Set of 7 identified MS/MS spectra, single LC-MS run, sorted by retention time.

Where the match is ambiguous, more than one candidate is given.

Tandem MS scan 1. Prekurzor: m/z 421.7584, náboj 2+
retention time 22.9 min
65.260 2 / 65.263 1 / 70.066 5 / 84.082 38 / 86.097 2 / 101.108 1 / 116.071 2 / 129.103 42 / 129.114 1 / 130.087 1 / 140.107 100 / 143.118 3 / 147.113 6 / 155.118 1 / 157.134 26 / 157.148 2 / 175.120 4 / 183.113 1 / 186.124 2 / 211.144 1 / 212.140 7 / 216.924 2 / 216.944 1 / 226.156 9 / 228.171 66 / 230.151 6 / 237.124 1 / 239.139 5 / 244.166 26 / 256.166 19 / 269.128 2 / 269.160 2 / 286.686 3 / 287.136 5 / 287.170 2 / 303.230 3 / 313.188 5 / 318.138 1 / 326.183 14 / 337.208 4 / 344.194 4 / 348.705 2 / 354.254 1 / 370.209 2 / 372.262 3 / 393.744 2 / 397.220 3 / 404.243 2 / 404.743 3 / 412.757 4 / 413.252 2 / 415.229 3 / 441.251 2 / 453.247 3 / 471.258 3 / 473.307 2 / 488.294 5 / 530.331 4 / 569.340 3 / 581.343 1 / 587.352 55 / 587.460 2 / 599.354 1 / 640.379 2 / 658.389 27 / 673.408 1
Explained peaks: 70.066 (immonium P) | 84.082 (immonium K-NH3) | 101.108 (immonium K) | 129.103 (y1-H2O) | 130.087 (y1-NH3) | 147.113 (y1) | 157.134 (a1) | 212.140 (int TK-H2O) | 226.156 (y2-H2O) | 228.171 (a2) | 230.151 (int TK) | 239.139 (b2-NH3) | 244.166 (y2) | 256.166 (b2) | 269.160 (int GTK-H2O) | 287.136 (int AGGT) | 287.170 (int GTK) | 313.188 (b3) | 344.194 (int GGTK) | 348.705 (b7++) | 354.254 (y3-H2O) | 370.209 (b4) | 372.262 (y3) | 412.757 (precursor-H2O++) | 453.247 (b5-H2O) | 471.258 (b5) | 473.307 (y4) | 530.331 (y5) | 569.340 (y6-H2O) | 581.343 (b6-H2O) | 587.352 (y6) | 599.354 (b6) | 640.379 (y7-H2O) | 658.389 (y7)
Possible identities: {"K[Propionyl]AGGTKPK": "85%", "[Propionyl]-KAGGTKPK": "5%"}
The fragments leave the site open.

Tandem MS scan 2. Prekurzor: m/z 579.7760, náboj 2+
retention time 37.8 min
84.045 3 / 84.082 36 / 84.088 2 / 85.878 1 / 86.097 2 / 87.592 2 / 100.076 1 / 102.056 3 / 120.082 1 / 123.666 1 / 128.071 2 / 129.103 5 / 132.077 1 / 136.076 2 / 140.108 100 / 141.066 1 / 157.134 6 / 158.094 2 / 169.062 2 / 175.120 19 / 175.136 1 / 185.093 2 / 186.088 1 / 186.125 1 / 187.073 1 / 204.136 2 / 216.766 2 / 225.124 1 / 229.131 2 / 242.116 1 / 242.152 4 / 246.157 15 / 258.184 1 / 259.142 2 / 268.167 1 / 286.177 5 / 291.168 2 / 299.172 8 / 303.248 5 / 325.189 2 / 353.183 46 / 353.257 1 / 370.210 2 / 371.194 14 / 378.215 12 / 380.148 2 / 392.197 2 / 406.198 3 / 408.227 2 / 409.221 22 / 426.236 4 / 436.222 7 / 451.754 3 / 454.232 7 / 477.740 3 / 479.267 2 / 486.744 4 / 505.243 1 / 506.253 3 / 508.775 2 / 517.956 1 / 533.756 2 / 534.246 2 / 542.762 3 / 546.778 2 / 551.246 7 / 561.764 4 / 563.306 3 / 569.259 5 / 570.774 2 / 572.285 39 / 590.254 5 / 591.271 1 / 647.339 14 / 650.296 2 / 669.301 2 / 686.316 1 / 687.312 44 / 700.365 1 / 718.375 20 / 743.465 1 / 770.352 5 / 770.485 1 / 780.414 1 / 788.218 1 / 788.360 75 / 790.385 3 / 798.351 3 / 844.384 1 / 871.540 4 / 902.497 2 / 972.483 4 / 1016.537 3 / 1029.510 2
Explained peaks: 84.045 (immonium E-H2O) | 102.056 (a1) | 136.076 (immonium Y) | 158.094 (y1-NH3) | 169.062 (b2-H2O) | 175.120 (y1) | 187.073 (b2) | 229.131 (y2-NH3) | 242.152 (int GK[Propionyl]) | 246.157 (y2) | 258.184 (int K[Propionyl]T-CO) | 268.167 (int K[Propionyl]T-H2O) | 286.177 (int K[Propionyl]T) | 353.183 (b3-H2O) | 371.194 (b3) | 380.148 (int TDY) | 392.197 (y3-NH3) | 409.221 (y3) | 454.232 (b4-H2O) | 477.740 (y7-H2O++) | 486.744 (y7++) | 506.253 (y8-H2O++) | 569.259 (b5-H2O) | 570.774 (precursor-H2O++) | 572.285 (y4) | 669.301 (y5-H2O) | 687.312 (y5) | 770.352 (y6-H2O) | 788.360 (y6) | 972.483 (y7) | 1029.510 (y8)
Possible identities: {"EGK[Propionyl]TDYYAR": "90%"}

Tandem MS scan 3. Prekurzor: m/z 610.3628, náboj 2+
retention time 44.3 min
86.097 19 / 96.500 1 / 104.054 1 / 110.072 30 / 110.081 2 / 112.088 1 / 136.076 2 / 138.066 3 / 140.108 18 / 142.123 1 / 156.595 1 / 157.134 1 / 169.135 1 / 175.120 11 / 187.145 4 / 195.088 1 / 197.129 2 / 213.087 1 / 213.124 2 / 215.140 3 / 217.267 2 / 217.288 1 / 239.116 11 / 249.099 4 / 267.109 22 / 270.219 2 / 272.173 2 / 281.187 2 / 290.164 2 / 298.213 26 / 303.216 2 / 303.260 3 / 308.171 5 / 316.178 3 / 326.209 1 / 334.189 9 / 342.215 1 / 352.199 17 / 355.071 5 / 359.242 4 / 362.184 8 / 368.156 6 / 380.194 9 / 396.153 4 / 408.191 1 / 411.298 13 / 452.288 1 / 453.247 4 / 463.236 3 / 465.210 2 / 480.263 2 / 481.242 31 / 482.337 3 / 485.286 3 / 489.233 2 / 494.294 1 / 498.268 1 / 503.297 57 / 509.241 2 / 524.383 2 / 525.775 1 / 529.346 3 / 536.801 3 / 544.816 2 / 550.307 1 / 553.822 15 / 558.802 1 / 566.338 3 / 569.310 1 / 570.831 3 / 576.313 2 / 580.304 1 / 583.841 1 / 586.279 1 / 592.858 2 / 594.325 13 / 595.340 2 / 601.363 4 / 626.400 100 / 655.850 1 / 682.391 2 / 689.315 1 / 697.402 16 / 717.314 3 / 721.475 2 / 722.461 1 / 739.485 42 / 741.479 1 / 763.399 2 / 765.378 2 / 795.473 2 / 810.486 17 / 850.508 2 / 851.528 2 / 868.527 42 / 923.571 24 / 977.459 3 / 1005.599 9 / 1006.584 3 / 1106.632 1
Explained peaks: 86.097 (immonium L/I) | 110.072 (immonium H) | 112.088 (immonium R-NH3) | 175.120 (y1) | 187.145 (a2) | 197.129 (b2-H2O) | 215.140 (b2) | 239.116 (int TH) | 249.099 (int HE-H2O) | 267.109 (int HE) | 270.219 (int IK[Propionyl]-CO) | 298.213 (int IK[Propionyl]) | 334.189 (b3-H2O) | 342.215 (y2-NH3) | 352.199 (b3) | 359.242 (y2) | 362.184 (int HEL-H2O) | 368.156 (int THE) | 380.194 (int HEL) | 452.288 (int PGIK[Propionyl]) | 453.247 (a4) | 463.236 (b4-H2O) | 481.242 (b4) | 494.294 (y8-H2O++) | 503.297 (y8++) | 529.346 (y4) | 544.816 (y9-H2O++) | 553.822 (y9++) | 576.313 (b5-H2O) | 594.325 (b5) | 601.363 (precursor-H2O++) | 626.400 (y5) | 722.461 (y6-NH3) | 739.485 (y6) | 868.527 (y7) | 1106.632 (y9)
Possible identities: {"LTHELPGIK[Propionyl]R": "90%"}

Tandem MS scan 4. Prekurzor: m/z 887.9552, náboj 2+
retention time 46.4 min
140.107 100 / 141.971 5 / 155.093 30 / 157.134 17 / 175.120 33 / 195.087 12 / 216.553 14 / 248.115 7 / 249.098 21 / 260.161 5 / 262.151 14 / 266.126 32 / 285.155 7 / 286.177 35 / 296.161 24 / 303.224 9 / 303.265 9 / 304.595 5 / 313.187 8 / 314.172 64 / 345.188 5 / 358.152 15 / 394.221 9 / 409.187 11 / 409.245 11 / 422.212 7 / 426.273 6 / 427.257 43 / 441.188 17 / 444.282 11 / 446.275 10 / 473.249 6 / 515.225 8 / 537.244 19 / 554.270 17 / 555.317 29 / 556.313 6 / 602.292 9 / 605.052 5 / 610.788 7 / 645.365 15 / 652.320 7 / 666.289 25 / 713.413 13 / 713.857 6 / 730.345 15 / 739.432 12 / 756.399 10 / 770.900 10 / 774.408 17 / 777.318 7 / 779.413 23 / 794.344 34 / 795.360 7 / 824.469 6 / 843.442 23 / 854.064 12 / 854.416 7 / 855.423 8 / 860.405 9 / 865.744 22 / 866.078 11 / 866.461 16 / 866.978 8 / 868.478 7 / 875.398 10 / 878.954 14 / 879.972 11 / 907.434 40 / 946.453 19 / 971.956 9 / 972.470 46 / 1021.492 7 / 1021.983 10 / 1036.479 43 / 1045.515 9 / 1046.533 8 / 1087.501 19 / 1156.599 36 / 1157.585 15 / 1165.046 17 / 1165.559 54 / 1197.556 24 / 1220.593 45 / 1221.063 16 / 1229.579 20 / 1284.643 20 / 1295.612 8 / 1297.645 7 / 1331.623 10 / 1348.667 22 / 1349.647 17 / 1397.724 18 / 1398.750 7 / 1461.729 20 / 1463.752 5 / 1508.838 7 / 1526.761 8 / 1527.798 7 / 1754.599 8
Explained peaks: 157.134 (a1) | 175.120 (y1) | 262.151 (y2) | 286.177 (a2) | 296.161 (b2-H2O) | 314.172 (b2) | 345.188 (y3-CH4SO) | 409.187 (y3) | 409.245 (b3-H2O) | 426.273 (int LQK[Propionyl]) | 427.257 (b3) | 473.249 (y4-CH4SO) | 537.244 (y4) | 555.317 (b4) | 602.292 (y9-NH3++) | 666.289 (y5) | 730.345 (y6-CH4SO) | 739.432 (b5) | 777.318 (y6-NH3) | 794.344 (y6) | 868.478 (b6) | 878.954 (precursor-H2O++) | 907.434 (y7) | 1036.479 (y8) | 1156.599 (y9-CH4SO) | 1220.593 (y9) | 1331.623 (y10-NH3) | 1348.667 (y10) | 1461.729 (y11)
Possible identities: {"K[Propionyl]ELQK[Propionyl]ELQEQM[Oxidation]SR": "85%", "[Propionyl]-KELQK[Propionyl]ELQEQM[Oxidation]SR": "5%"}
The fragments leave the site open.

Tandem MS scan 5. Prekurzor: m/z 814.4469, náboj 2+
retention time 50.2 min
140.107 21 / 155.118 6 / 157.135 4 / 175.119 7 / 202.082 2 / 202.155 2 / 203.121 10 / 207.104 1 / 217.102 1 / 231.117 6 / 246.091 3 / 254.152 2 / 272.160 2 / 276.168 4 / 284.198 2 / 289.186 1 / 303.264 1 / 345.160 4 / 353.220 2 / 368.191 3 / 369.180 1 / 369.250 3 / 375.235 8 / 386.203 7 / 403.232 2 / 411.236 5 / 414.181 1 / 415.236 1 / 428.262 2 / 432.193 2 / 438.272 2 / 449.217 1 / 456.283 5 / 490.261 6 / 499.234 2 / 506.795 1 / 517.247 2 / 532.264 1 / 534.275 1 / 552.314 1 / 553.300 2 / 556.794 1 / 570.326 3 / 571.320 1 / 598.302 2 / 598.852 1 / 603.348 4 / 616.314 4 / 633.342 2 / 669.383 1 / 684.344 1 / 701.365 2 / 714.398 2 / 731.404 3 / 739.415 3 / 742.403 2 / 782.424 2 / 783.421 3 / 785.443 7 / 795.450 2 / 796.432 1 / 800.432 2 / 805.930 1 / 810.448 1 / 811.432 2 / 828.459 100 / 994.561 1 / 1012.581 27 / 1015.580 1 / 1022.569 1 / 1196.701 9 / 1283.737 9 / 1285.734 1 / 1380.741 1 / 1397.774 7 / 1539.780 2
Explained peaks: 175.119 (y1) | 202.082 (int NS) | 203.121 (a2) | 231.117 (b2) | 246.091 (int MN) | 254.152 (int SK[Propionyl]-H2O) | 272.160 (int SK[Propionyl]) | 276.168 (y2) | 345.160 (b3) | 368.191 (int NSK[Propionyl]-H2O) | 369.250 (int K[Propionyl]K[Propionyl]) | 375.235 (y3) | 386.203 (int NSK[Propionyl]) | 414.181 (b4-H2O) | 432.193 (b4) | 438.272 (int SK[Propionyl]K[Propionyl]-H2O) | 456.283 (int SK[Propionyl]K[Propionyl]) | 490.261 (y4) | 506.795 (y8++) | 517.247 (int MNSK[Propionyl]) | 553.300 (int PQLDV) | 570.326 (int NSK[Propionyl]K[Propionyl]) | 598.302 (b5-H2O) | 598.852 (y9++) | 603.348 (y5) | 616.314 (b5) | 731.404 (y6) | 782.424 (b6-H2O) | 800.432 (b6) | 805.930 (precursor-NH3++) | 810.448 (y7-H2O) | 811.432 (y7-NH3) | 828.459 (y7) | 994.561 (y8-H2O) | 1012.581 (y8) | 1196.701 (y9) | 1283.737 (y10) | 1380.741 (y11-NH3) | 1397.774 (y11)
Possible identities: {"VMNSK[Propionyl]K[Propionyl]PQLDVTR": "90%"}

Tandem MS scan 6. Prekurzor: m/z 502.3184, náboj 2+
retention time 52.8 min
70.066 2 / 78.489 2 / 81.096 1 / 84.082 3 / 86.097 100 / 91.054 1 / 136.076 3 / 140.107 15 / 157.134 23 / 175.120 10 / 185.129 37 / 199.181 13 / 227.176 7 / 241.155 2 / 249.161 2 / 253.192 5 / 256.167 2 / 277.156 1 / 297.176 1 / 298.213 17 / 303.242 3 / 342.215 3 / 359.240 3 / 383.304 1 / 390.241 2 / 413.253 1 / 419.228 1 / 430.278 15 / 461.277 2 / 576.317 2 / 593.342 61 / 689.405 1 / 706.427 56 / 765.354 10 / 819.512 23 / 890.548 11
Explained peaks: 86.097 (immonium L/I) | 136.076 (immonium Y) | 157.134 (a2) | 175.120 (y1) | 185.129 (b2) | 199.181 (int IL-CO) | 227.176 (int IL) | 249.161 (int LY-CO) | 256.167 (int AK[Propionyl]) | 277.156 (int LY) | 297.176 (y4++) | 298.213 (b3) | 342.215 (y2-NH3) | 359.240 (y2) | 390.241 (int ILY) | 413.253 (y3-NH3) | 419.228 (int YAK[Propionyl]) | 430.278 (y3) | 461.277 (int AILY) | 576.317 (y4-NH3) | 593.342 (y4) | 689.405 (y5-NH3) | 706.427 (y5) | 819.512 (y6) | 890.548 (y7)
Possible identities: {"LAILYAK[Propionyl]R": "90%"}

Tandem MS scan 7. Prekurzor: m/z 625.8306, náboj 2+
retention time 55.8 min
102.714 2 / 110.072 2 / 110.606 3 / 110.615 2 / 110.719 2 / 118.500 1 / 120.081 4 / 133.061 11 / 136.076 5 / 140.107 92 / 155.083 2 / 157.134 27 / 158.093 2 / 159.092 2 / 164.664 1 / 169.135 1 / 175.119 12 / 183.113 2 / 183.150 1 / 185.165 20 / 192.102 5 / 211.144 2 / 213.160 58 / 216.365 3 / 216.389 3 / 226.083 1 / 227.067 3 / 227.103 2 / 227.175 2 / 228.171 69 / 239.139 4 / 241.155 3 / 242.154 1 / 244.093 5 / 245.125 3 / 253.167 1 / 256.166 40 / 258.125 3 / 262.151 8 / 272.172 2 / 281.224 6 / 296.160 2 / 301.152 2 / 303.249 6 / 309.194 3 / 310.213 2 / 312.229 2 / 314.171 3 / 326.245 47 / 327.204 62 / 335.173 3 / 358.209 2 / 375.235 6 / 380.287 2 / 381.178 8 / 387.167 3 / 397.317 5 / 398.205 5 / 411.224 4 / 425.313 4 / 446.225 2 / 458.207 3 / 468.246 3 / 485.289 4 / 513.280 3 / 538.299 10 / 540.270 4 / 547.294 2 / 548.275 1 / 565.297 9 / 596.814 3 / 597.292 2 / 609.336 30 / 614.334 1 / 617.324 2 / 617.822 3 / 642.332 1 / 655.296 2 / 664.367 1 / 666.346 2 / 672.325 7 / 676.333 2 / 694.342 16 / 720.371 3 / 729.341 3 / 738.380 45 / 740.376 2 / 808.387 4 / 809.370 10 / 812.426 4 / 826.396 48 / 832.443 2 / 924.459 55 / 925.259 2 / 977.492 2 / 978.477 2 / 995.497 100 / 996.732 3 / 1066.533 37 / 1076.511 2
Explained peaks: 136.076 (immonium Y) | 157.134 (a1) | 158.093 (y1-NH3) | 159.092 (immonium W) | 175.119 (y1) | 228.171 (a2) | 239.139 (b2-NH3) | 245.125 (y2-NH3) | 256.166 (b2) | 258.125 (int AW) | 262.151 (y2) | 309.194 (b3-H2O) | 327.204 (b3) | 358.209 (y3-NH3) | 375.235 (y3) | 387.167 (int AWE) | 458.207 (int AAWE) | 485.289 (a4) | 513.280 (b4) | 538.299 (y4) | 609.336 (y5) | 617.324 (precursor-NH3++) | 720.371 (y6-H2O) | 738.380 (y6) | 924.459 (y7) | 977.492 (y8-H2O) | 978.477 (y8-NH3) | 995.497 (y8) | 1066.533 (y9)
Possible identities: {"K[Propionyl]AAWEAYLSR": "90%"}

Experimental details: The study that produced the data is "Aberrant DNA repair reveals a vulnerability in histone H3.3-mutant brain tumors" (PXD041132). The analysed material came from Homo sapiens. Total extracts run on SDS-PAGE; histone and SNAP-H3.3 bands excised, propionylated, trypsin digested, C8 StageTip cleaned; C18 nanoLC 50-min gradient, Q Exactive HF DDA top10. Sample conditions: strain: U2OS; material: cells (histone gel bands from total extract). Proteolysis: trypsin. Spectra from Q Exactive HF, fragmentation method HCD.